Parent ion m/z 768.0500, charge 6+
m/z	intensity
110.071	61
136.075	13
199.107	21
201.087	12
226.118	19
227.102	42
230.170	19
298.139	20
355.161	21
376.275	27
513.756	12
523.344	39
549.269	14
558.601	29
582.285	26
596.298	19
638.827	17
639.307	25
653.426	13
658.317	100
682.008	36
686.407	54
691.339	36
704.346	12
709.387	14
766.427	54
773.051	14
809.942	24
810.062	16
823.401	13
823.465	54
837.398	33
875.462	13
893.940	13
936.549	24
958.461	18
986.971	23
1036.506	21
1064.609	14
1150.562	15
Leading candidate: [TMT6plex]-STVHDQEHIMEHLEGVIDQPEAEMSPQELQLHYFK[TMT6plex]
Assignment confidence: confident, 99%
Could also be: nothing close
PTMs: a TMT 6/10/11-plex tag on the N-terminus and a TMT 6/10/11-plex tag on K35 | Molecular formula: C197[13C]8H314N50[15N]2O64S2 | Calculated mass: 4602.2565 Da | Precursor mass error: -0.0 ppm | Source protein: Multiple coagulation factor deficiency protein 2 homolog (Mcfd2, Q8K5B2) | Protein's organism: Mus musculus | Residues the ladder does not order: S1-E7, E11-H12, I17-D18, P20-E23, P26-L29
Annotated peaks: immonium H = 110.071 | immonium Y = 136.075 | internal PE-CO = 199.107 | internal EA = 201.087 | internal QP = 226.118 | internal PE = 227.102 | whole tag = 230.170 | internal PEA = 298.139 | internal QPE = 355.161 | y1 = 376.275 | b7++ = 513.756 | y2 = 523.344 | b12+++ = 558.601 | b8++ = 582.285 | b13+++ = 596.298 | b9++ = 638.827 | b14+++ = 639.307 | b15+++ = 658.317 | y3 = 686.407 | b16+++ = 691.339 | b10++ = 704.346 | y9-NH3++ = 709.387 | y10++ = 766.427 | y11++ = 809.942 | b19+++ = 810.062 | y4 = 823.465 | b12++ = 837.398 | y12++ = 875.462 | b13++ = 893.940 | y5 = 936.549 | b14++ = 958.461 | b15++ = 986.971 | b16++ = 1036.506 | y6 = 1064.609 | b18++ = 1150.562

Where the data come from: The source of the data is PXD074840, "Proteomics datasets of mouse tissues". Sample organism: Mus musculus. Tissue lysis in RIPA, acetone precipitation, trypsin digestion, TMT11plex labelling, ZIC-HILIC glycopeptide enrichment; Vanquish Neo nanoLC, Orbitrap Exploris 240, DDA stepped HCD. Sample details: strain: C57BL/6N; sex: male and female mixed in TMT set. Peptides were generated by digestion with trypsin. MS/MS on Orbitrap Exploris 240, fragmentation by HCD.